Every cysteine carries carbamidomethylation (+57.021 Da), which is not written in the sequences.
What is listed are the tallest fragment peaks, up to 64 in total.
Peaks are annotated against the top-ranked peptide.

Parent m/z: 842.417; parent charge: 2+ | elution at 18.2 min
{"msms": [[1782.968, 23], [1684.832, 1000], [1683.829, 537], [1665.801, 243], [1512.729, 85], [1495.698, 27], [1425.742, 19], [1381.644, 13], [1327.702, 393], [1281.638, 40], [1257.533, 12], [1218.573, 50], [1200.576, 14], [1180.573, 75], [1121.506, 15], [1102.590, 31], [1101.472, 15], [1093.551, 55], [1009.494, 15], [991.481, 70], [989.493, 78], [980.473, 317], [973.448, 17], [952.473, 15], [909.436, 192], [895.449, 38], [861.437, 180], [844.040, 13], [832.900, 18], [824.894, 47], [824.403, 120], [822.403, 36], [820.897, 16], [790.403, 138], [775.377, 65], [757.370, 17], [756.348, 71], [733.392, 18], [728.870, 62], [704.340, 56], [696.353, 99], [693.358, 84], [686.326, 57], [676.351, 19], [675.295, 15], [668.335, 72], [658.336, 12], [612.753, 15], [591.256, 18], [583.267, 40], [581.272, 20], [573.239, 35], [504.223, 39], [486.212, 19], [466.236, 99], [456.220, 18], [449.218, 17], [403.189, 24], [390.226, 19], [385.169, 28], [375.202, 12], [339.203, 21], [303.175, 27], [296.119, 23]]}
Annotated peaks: {"y2+": 303.175, "b4-H2O+": 385.169, "y3+": 466.236, "b5-H2O+": 486.212, "b5+": 504.223, "b6-H2O+": 573.239, "b6+": 591.256, "b7-H2O+": 686.326, "y5+": 693.358, "b7+": 704.340, "b8-H2O+": 757.370, "b8+": 775.377, "y6+": 822.403, "y7+": 909.436, "b10-H2O+": 973.448, "y8+": 980.473, "y9+": 1093.551, "y10+": 1180.573, "b12-H2O+": 1200.576, "b12+": 1218.573, "y11+": 1281.638, "b13+": 1381.644}
Candidate peptides:
* TATETSLASEQVYQR: fairly confident
Monoisotopic mass: 1682.8111 Da | Share of listed intensity explained: 27% | Cleavages seen: 9 of 14 | Source protein: Sds3-like-domain-containing protein (PDIGIT_LOCUS4648, A0A9W4UA50) | Species: Periconia digitata | Order taken from the database: T1-E4, Q11-V12, Q14-R15
Looks chimeric with: LDEPQLQAGGGSAAATAK (2+, m/z 842.92): b5+ 583.267, b6+ 696.353, y10+ 790.403, b7+ 824.403, y11+ 861.437, b8+ 895.449, y12+ 989.493

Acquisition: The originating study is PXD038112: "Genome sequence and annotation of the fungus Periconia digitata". The sample material stems from Periconia digitata. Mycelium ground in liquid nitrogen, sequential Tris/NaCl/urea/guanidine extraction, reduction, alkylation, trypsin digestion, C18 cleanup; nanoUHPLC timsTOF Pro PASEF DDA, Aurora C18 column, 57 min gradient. The sample: strain: Y3 (CNCM I-4278); material: mycelium. Protein cleavage by trypsin. The mass spectrometer used for acquisition was timsTOF Pro.